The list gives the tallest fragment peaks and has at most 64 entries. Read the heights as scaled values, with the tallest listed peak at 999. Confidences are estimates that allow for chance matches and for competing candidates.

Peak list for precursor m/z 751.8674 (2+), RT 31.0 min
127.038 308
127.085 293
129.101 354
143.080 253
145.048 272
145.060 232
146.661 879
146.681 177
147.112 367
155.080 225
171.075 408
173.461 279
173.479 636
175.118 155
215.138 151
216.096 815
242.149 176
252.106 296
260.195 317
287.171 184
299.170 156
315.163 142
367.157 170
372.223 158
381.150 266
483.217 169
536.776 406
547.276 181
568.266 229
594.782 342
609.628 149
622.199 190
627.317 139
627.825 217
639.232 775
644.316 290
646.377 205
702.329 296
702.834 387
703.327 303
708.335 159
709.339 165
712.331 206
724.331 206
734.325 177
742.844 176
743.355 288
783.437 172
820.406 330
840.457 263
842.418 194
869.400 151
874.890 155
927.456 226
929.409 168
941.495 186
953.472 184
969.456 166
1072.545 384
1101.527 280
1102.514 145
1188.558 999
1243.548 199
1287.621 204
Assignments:
| m/z | ion |
|---|---|
| 147.112 | y1 +K |
| 260.195 | y2 +L |
| 646.377 | y6 |
| 783.437 | y7 +H |
| 840.457 | y8 +G |
| 941.495 | y9 +T |
| 1101.527 | y10 +C[Carbamidomethyl] |
| 1188.558 | y11 +S |
| 594.782 | y11²⁺ |
| 1287.621 | y12 +V |
| 644.316 | y12²⁺ |
| 145.060 | b2 +SG |
| 216.096 | b3 +A |
| 315.163 | b4 +V |
| 129.101 | y1-H2O |
| 287.171 | a4 |
| 743.355 | p-NH3²⁺ |
| 252.106 | internal-GHG |
| 381.150 | internal-GHGE |
Top hit: SGAVSC[Carbamidomethyl]TGHGESILK
Estimated confidence: 99%
PTMs: carbamidomethylation on C6
Formula: C61H103N19O23S
Calculated monoisotopic mass: 1501.7195 Da
Precursor mass error: +0.5 ppm
Share of listed intensity explained: 35%
Cleavages seen: 10 of 14
From protein: Isoaspartyl peptidase/L-asparaginase (ROHU_019801, A0A498N7Y2)

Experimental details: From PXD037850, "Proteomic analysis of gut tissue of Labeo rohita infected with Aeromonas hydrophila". Origin (species): Labeo rohita. SDS lysis, FASP trypsin digestion, C18 tip cleanup; 1 ug peptides on Easy-nLC 1200 with Orbitrap Fusion, 120 min gradient, DDA, label-free quantification. Protein digestion was performed with trypsin. Instrument used: Orbitrap Fusion. Fragmentation used: HCD.